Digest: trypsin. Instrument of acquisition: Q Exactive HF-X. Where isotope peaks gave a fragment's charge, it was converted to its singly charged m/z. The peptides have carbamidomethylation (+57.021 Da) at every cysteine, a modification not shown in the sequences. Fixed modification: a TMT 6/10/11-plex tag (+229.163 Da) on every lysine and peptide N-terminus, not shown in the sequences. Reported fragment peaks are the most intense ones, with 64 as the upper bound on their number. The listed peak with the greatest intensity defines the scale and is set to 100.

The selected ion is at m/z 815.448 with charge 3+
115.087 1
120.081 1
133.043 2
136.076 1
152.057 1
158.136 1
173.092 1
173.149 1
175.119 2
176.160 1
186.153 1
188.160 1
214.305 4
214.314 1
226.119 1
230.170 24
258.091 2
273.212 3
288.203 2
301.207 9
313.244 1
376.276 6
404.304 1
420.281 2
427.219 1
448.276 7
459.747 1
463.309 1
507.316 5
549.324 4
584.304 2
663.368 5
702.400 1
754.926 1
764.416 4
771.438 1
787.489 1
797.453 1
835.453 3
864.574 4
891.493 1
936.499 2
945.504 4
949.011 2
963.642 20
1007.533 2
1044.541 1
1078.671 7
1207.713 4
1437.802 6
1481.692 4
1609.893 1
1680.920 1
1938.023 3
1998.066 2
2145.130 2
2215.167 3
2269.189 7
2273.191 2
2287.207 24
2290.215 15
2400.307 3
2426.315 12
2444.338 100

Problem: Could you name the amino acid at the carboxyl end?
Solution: Lysine, symbol K.

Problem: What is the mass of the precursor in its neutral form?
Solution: (m/z − 1.00728) × 3 = 2443.322 Da.

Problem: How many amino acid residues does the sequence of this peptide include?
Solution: 16 residues.

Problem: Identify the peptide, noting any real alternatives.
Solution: AFTNTATATEEDVKMK, 99%

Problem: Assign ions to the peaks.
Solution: y1 at 376.276; y2 at 507.316; y3 at 864.574; y4 at 963.642; y5 at 1078.671; y6 at 1207.713; y8 at 1437.802; y9++ at 754.926; y10 at 1609.893; y11 at 1680.920; y12++ at 891.493; b1 at 301.207; b2 at 448.276; b3 at 549.324; b4 at 663.368; b5 at 764.416; b6 at 835.453; b7 at 936.499; b8 at 1007.533; b12 at 1481.692; b14 at 1938.023; a1 at 273.212; a2 at 420.281; p at 2444.338; imm. F at 120.081; intact tag at 230.170